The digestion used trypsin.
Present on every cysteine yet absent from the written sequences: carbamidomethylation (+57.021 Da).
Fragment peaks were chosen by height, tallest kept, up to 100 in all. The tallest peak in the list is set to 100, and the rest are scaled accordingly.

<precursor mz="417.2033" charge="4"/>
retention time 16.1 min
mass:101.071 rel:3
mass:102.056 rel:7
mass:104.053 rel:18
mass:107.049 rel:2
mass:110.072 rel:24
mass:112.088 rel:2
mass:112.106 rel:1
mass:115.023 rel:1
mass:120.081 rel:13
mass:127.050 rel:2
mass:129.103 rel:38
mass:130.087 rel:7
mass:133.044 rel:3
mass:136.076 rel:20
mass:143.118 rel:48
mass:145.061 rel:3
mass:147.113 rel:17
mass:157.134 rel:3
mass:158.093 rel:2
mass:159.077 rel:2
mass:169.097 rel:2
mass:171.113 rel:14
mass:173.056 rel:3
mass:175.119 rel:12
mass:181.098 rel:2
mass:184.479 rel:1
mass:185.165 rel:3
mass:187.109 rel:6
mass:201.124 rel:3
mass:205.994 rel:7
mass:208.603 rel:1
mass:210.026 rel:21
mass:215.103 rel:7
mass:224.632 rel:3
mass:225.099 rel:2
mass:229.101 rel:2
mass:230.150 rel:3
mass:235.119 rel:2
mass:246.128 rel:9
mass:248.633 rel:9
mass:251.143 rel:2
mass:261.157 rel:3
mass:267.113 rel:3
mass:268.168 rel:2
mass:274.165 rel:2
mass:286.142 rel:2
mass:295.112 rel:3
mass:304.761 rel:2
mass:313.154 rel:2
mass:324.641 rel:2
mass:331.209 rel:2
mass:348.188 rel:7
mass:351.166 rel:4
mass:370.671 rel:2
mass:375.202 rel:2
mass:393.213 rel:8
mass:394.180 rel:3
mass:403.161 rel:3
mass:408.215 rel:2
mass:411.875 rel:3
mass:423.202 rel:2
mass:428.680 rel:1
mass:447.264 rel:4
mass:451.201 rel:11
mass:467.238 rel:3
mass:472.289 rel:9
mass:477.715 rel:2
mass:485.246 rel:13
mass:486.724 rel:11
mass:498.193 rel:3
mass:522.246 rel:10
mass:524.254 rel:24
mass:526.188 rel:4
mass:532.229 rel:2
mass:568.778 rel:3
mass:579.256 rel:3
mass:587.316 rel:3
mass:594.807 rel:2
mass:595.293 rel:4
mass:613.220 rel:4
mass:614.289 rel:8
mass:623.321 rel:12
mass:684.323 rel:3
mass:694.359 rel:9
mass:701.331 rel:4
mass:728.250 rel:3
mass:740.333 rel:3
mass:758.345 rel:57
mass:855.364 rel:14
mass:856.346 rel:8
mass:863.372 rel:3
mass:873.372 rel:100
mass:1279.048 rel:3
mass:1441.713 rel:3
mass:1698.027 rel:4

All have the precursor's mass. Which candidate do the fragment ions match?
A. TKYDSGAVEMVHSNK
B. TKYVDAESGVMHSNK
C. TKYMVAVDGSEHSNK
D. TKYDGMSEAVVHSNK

Choose C, TKYMVAVDGSEHSNK. b and y ions that find a matching peak: 7 for A, 7 for B, 16 for C and 7 for D.

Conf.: secure, 99%
Peaks accounted for: 102.06 Imm-E, 104.05 Imm-M, 110.07 Imm-H, 127.05 internal GS-H2O, 129.10 y1-H2O+, 130.09 y1-NH3+, 136.08 Imm-Y, 143.12 internal VA-CO, 145.06 internal GS, 147.11 y1+, 171.11 internal VA, 173.06 internal DG, 187.11 internal VD-CO, 215.10 internal VD, 225.10 internal HS, 230.15 b2+, 261.16 y2+, 286.14 internal AVD, 295.11 internal YM, 348.19 y3+, 351.17 y6++, 370.67 y7-H2O++, 375.20 b3-H2O+, 393.21 b3+, 394.18 internal YMV, 428.68 y8-NH3++, 467.24 y4-H2O+, 477.72 y9-H2O++, 485.25 y4+, 486.72 y9++, 522.25 y10++, 524.25 b4+, 614.29 y5+, 623.32 b5+, 694.36 b6+, 701.33 y6+, 740.33 y7-H2O+, 758.35 y7+, 855.36 y8-H2O+, 856.35 y8-NH3+, 873.37 y8+